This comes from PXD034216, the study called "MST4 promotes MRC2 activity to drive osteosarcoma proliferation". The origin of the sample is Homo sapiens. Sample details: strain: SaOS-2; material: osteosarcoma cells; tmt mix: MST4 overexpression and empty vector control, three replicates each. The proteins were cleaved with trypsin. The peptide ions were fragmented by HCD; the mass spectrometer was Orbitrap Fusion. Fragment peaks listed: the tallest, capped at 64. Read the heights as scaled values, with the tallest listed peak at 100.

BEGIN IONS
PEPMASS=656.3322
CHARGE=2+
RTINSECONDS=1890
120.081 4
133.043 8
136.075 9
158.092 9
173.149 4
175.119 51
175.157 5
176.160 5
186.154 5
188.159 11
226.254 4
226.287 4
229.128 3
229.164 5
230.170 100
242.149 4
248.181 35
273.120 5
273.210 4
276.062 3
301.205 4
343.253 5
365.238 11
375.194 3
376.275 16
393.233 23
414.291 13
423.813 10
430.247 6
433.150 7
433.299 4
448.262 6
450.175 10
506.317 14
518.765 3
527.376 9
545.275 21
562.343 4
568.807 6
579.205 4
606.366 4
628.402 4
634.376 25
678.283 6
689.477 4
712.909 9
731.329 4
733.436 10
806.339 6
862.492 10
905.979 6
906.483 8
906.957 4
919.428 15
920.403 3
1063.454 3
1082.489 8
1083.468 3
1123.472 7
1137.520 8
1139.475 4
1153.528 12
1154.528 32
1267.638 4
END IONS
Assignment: [TMT6plex]-YLQVEC[Carbamidomethyl]DR
Conf.: 99%
Modifications: a TMT 6/10/11-plex tag on the N-terminus and carbamidomethylation on C6 | Elemental formula: C53[13C]4H91N14[15N]O18S | Monoisotopic mass: 1310.6492 Da | Share of listed intensity explained: 48% | Bonds covered: 6 of 7 | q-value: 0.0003 | Observed mass: 1310.650 Da
Peaks accounted for:
175.119 y1
450.175 y3
678.283 y5
806.339 y6
919.428 y7
393.233 b1
506.317 b2
634.376 b3
733.436 b4
862.492 b5
158.092 y1-NH3
273.120 y2-NH3
433.150 y3-NH3
365.238 a1
133.043 immonium C(cam)
136.075 immonium Y
230.170 cleaved tag